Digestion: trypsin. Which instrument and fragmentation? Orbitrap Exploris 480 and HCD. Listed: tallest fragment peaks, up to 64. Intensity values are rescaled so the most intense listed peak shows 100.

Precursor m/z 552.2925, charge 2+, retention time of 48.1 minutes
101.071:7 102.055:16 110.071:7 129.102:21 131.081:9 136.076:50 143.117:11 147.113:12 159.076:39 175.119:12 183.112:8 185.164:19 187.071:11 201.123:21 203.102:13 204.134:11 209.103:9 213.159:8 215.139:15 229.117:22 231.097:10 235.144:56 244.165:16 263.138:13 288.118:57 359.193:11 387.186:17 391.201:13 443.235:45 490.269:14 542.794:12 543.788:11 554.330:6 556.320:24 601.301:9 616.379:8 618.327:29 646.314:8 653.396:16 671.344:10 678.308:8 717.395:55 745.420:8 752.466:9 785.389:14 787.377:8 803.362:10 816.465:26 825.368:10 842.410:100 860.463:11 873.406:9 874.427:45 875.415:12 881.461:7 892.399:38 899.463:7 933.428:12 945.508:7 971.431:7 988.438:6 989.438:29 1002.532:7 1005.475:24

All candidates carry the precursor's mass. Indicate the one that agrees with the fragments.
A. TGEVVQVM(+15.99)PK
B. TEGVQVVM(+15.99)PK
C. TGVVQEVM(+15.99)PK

Chosen: A (TGEVVQVM(+15.99)PK). Per candidate, the matched b and y ions number 12 for A, 10 for B and 7 for C.

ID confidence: 0.99
Matched peaks:
* 101.071 = Q immonium
* 102.055 = E immonium
* 129.102 = y1-H2O
* 131.081 = a2
* 147.113 = y1
* 159.076 = b2
* 244.165 = y2
* 288.118 = b3
* 359.193 = a4
* 387.186 = b4
* 391.201 = y3
* 490.269 = y4
* 554.330 = y5-CH4SO
* 601.301 = y5-NH3
* 618.327 = y5
* 653.396 = y6-CH4SO
* 717.395 = y6
* 752.466 = y7-CH4SO
* 816.465 = y7
* 842.410 = b8-H2O
* 945.508 = y8
* 1002.532 = y9
Further peaks fit a co-eluting peptide: VYGNDLPNGR [z=2] - y1 175.119, b2 263.138, y4 443.235, y5 556.320, y6 671.344, y7 785.389, b8 873.406, y9 1005.475